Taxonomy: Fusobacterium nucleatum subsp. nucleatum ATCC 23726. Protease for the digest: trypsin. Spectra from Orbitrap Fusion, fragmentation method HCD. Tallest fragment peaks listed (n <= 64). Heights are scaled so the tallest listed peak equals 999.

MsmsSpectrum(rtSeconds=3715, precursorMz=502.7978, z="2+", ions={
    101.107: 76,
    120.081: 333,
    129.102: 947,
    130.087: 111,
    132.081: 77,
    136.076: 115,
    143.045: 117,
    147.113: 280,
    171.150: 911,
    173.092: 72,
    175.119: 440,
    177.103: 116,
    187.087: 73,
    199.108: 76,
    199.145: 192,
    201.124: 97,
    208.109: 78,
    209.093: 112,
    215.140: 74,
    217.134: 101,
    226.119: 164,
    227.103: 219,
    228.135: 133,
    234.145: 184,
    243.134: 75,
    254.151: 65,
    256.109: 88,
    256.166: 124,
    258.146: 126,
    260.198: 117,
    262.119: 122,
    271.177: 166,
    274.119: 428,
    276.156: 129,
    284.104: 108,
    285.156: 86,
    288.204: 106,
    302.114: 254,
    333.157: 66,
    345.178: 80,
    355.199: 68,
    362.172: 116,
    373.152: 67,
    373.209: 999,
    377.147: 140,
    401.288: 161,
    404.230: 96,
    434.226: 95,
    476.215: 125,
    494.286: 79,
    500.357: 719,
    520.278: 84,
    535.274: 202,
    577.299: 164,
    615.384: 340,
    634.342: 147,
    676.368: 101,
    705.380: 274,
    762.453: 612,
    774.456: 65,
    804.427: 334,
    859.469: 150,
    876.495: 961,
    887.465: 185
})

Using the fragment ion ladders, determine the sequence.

For precursor m/z 502.7978 and charge 2+: neutral mass 1003.581 Da.

y series (read from the C-terminus; start 19.018, water plus a proton):
y1 175.119: +156.101 = R
y2 288.204: +113.085 = L/I
y3 401.288: +113.084 = L/I
y4 500.357: +99.069 = V
y5 615.384: +115.027 = D
y6 762.453: +147.069 = F
y7 876.495: +114.042 = N
The whole peptide (MH+) lies 128.09 above the last y ion, matching K

The peptide comes out as KNFDVIIR, calculated mass 1003.581 Da. These steps cannot tell L from I.

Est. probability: 99%
Interpreted peaks:
- y1, 175.119
- y2, 288.204
- y3, 401.288
- y4, 500.357
- y5, 615.384
- y6, 762.453
- y7, 876.495
- y2-NH3, 271.177
- y7-NH3, 859.469
- b2-NH3, 226.119
- a1, 101.107
- prec-NH3^2+, 494.286
- int FDV, 362.172
- int NFD, 377.147
- int NFDV, 476.215
- Imm-F, 120.081
Probably mixed in: VVGAVGFPEK [z=2] - y1 147.113, b2 199.145, b3 256.166, y2 276.156, y3 373.209, y4 520.278, y5 577.299, y6 676.368, y8 804.427